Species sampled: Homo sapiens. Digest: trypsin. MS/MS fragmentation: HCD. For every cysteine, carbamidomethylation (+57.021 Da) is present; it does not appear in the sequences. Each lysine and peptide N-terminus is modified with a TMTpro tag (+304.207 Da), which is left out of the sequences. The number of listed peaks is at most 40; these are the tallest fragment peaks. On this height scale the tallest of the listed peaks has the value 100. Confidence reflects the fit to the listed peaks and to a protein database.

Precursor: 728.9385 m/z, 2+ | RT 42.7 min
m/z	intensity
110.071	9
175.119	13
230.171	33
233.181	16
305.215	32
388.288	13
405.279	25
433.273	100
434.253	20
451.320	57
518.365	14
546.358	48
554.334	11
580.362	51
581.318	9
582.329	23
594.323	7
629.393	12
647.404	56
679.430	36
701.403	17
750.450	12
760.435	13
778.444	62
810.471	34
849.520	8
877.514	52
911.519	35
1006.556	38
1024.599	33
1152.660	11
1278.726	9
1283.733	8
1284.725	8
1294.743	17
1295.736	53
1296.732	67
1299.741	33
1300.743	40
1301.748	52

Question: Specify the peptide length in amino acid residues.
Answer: A total of 7 residues.

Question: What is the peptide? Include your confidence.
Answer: QLTMVEK
Assignment confidence: 99%

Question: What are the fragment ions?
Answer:
- 305.215: whole tag
- 405.279: a1
- 433.273: b1
- 451.320: y1
- 518.365: a2
- 546.358: b2
- 580.362: y2
- 629.393: b3-H2O
- 647.404: b3
- 679.430: y3
- 750.450: a4
- 760.435: b4-H2O
- 778.444: b4
- 810.471: y4
- 849.520: a5
- 877.514: b5
- 911.519: y5
- 1006.556: b6
- 1024.599: y6

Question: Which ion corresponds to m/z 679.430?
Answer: m/z 679.430 is identified as y3, representing the last 3 residues (VEK), charge 1+.

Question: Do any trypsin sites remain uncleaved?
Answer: No, none.